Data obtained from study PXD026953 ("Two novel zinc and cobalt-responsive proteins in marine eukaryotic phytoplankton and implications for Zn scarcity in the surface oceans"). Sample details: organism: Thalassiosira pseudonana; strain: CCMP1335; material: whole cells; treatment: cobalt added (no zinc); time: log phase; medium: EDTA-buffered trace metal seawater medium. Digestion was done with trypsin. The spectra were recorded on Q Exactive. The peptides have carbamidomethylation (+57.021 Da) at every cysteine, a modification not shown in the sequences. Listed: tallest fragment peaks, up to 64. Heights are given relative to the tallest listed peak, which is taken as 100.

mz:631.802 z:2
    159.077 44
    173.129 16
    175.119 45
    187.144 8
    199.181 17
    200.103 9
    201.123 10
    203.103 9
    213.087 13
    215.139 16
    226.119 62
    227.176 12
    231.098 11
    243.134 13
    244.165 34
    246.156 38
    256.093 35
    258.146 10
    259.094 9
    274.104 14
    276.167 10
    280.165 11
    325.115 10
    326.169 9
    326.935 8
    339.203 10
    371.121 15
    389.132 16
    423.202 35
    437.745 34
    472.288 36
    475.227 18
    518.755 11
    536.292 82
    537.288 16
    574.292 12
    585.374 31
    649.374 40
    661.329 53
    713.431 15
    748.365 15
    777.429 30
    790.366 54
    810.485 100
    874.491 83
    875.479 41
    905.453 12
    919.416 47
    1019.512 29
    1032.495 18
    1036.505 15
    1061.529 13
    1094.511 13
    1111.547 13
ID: ETLEESVNDAR (probable, 90%)
Mods: none | Chemical formula: C50H83N15O23 | Bonds covered: 8 of 10 | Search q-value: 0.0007 | From protein: EH domain-containing protein (THAPSDRAFT_24639, B8CB97) | Protein positions: 573-583 | Order not shown by the fragments: E1-T2, N8-D9
Ions assigned:
- y_1, 175.119
- y_2, 246.156
- y_4, 475.227
- y_5, 574.292
- y_6, 661.329
- y_7, 790.366
- y_8, 919.416
- y_9, 1032.495
- b_2, 231.098
- b_2-H2O, 213.087
- b_3-H2O, 326.169
- a_2, 203.103